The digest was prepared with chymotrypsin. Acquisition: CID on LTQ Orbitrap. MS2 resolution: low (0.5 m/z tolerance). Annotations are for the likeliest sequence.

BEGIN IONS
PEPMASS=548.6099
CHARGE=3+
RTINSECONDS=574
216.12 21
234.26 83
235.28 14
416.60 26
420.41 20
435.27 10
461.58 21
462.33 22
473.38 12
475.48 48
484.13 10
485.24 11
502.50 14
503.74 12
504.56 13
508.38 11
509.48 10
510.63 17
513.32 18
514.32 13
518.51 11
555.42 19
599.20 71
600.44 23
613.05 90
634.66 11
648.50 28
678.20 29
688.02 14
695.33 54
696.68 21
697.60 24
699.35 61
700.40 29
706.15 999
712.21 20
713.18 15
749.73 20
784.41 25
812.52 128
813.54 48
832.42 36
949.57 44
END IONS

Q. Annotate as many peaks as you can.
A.
234.26	y2
420.41	y4
695.33	y6
832.42	y7
416.60	y7^2+
600.44	b6
699.35	b7
812.52	b8
949.57	b9
475.48	b9^2+
613.05	b11^2+
648.50	b12^2+
706.15	b13^2+
216.12	y2-H2O
700.40	b7 13C
813.54	b8 13C

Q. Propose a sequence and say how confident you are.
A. VLRGSSVIHC(+57.02)DADSK, near certain

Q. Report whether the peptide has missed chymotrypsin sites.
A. Yes; the enzyme missed 1, after L2.